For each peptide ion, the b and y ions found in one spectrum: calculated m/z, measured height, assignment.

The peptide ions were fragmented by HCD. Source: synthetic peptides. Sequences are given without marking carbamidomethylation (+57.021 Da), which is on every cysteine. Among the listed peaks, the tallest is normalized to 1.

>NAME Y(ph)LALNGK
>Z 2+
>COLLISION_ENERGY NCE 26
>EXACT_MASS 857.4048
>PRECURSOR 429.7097
Peak m/z|rel_int|annotation
147.113|0.050|y1
204.134|0.120|y2
308.195|0.020|y6 2+
318.177|0.250|y3
357.121|0.270|b2
428.158|0.100|b3
431.261|0.250|y4
502.298|1.000|y5
615.382|0.120|y6

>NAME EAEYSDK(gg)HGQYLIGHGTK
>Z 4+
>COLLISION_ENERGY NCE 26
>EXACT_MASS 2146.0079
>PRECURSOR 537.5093
Peak m/z|rel_int|annotation
147.113|0.020|y1
201.087|0.150|b2
221.624|0.060|y4 2+
248.160|0.020|y2
250.135|0.090|y5 2+
305.182|0.100|y3
306.677|0.070|y6 2+
330.130|0.060|b3
363.219|0.030|y7 2+
404.216|0.060|y11 3+
442.241|0.090|y4
444.751|0.040|y8 2+
484.928|0.330|y12 3+
499.262|0.600|y5
523.271|0.190|y13 3+
537.291|0.480|y10 2+
552.281|0.940|y14 3+
605.820|0.080|y11 2+
606.636|1.000|y15 3+
612.346|0.610|y6
649.650|0.210|y16 3+
667.641|0.100|b17 3+
673.329|0.140|y17 3+
695.252|0.020|b6
711.800|0.030|b11 2+
725.430|0.100|y7
726.889|0.050|y12 2+
768.342|0.060|b12 2+
784.402|0.050|y13 2+
827.918|0.170|y14 2+
888.494|0.060|y8
909.450|0.040|y15 2+

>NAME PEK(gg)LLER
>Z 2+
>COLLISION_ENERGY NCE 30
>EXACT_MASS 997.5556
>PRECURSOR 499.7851
Peak m/z|rel_int|annotation
175.119|0.370|y1
227.103|0.420|b2
304.162|0.140|y2
417.246|0.330|y3
451.259|0.050|y6 2+
469.241|0.260|b3
530.330|0.510|y4
582.325|0.150|b4
695.409|0.120|b5
772.468|0.980|y5
824.451|0.100|b6
901.510|1.000|y6

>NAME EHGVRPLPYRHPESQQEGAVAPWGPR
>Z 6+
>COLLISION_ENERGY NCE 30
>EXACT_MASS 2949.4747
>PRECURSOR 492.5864
Peak m/z|rel_int|annotation
165.100|0.020|y3 2+
175.119|0.180|y1
212.103|0.060|b4 2+
226.122|0.020|b6 3+
258.140|0.020|y4 2+
267.109|0.080|b2
272.172|0.100|y2
306.666|0.610|y5 2+
329.193|0.530|y3
342.185|0.070|y6 2+
515.273|0.590|y4
523.608|0.070|b13 3+
552.618|0.100|b14 3+
595.304|0.310|b15 3+
603.331|0.060|b10 2+
612.325|1.000|y5
637.991|0.150|b16 3+
671.860|0.100|b11 2+
681.005|0.110|b17 3+
683.362|0.350|y6
689.005|0.170|y18 3+
700.012|0.380|b18 3+
723.691|0.100|b19 3+
782.431|0.070|y7
784.908|0.100|b13 2+
828.424|0.080|b14 2+
892.453|0.140|b15 2+
956.482|0.070|b16 2+
1049.514|0.110|b18 2+
1085.033|0.030|b19 2+

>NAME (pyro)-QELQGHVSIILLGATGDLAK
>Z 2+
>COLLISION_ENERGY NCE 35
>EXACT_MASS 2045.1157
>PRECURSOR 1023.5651
Peak m/z|rel_int|annotation
147.113|0.270|y1
218.150|0.300|y2
241.082|0.060|b2
331.234|0.270|y3
354.166|0.090|b3
446.261|0.110|y4
482.225|0.180|b4
503.282|0.240|y5
539.246|0.160|b5
544.790|0.120|b10 2+
601.332|0.160|b11 2+
604.330|0.250|y6
675.367|0.160|y7
676.305|1.000|b6
686.385|0.060|b13 2+
732.389|0.560|y8
775.373|0.620|b7
845.473|0.270|y9
862.405|0.400|b8
958.557|0.360|y10
975.489|0.330|b9
1071.641|0.280|y11
1088.573|0.530|b10
1184.725|0.120|y12
1201.658|0.420|b11
1271.757|0.470|y13
1314.742|0.140|b12
1370.825|0.170|y14
1715.896|0.070|b17

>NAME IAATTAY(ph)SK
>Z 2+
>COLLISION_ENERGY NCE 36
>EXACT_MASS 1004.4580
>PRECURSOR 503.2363
Peak m/z|rel_int|annotation
147.113|0.060|y1
185.128|1.000|b2
234.145|0.150|y2
256.166|0.140|b3
325.133|0.030|y5 2+
477.174|0.610|y3
548.212|0.580|y4
649.259|0.680|y5
750.307|0.460|y6
821.344|0.700|y7
892.381|0.460|y8

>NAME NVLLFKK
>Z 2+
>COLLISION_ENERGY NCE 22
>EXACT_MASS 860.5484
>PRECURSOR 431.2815
Peak m/z|rel_int|annotation
147.113|0.050|y1
214.119|0.320|b2
275.208|0.030|y2
324.726|0.020|y5 2+
327.203|0.090|b3
374.260|0.060|y6 2+
422.276|0.090|y3
440.287|0.040|b4
535.360|0.210|y4
587.355|0.020|b5
648.444|1.000|y5
747.513|0.030|y6